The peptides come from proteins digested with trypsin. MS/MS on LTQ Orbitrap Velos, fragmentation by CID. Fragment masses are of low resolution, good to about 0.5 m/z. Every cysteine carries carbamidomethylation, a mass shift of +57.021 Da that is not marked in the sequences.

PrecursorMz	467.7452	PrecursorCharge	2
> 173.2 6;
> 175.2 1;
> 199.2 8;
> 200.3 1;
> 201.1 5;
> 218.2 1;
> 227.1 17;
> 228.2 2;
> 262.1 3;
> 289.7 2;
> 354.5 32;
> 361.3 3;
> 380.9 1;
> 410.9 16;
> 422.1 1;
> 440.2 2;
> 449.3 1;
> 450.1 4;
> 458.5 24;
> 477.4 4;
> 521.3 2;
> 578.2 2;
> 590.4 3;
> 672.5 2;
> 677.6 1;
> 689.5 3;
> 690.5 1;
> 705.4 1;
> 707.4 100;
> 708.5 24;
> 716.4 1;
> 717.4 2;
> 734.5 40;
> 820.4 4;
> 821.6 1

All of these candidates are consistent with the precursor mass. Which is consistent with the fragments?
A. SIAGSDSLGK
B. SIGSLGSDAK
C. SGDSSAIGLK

B, namely SIGSLGSDAK.

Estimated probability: 0.95
Fragment ions: {"a2": 173.2, "y2": 218.2, "b5-H2O": 440.2, "y5": 477.4, "y6": 590.4, "a8": 689.5, "y8": 734.5}